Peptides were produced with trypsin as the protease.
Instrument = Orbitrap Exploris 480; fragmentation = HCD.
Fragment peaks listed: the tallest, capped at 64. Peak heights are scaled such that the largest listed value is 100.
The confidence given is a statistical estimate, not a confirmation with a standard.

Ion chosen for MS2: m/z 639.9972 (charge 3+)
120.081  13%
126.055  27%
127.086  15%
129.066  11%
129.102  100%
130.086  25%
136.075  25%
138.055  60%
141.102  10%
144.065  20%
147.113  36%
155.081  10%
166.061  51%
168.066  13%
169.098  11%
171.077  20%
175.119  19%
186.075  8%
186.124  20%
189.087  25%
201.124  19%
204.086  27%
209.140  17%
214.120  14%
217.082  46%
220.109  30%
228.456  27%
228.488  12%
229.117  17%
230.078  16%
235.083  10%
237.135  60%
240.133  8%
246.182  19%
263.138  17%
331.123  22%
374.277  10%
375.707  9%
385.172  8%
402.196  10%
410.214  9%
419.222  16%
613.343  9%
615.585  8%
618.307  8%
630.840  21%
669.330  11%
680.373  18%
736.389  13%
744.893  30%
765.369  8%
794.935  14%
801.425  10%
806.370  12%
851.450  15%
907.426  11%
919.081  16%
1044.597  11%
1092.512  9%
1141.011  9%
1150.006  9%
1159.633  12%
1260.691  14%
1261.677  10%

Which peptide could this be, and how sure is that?
TDNVEVTDGENKEIKVK
Posterior probability: 99%
Not ruled out: -

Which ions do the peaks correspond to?
129.102 y1-H2O
217.082 b2
147.113 y1
744.893 y13^2
189.087 a2
130.086 y1-NH3
331.123 b3
630.840 y11^2
246.182 y2
680.373 y12^2
851.450 y15^2
1260.691 y11
736.389 y13-NH3^2
1159.633 y10
1044.597 y9
374.277 y3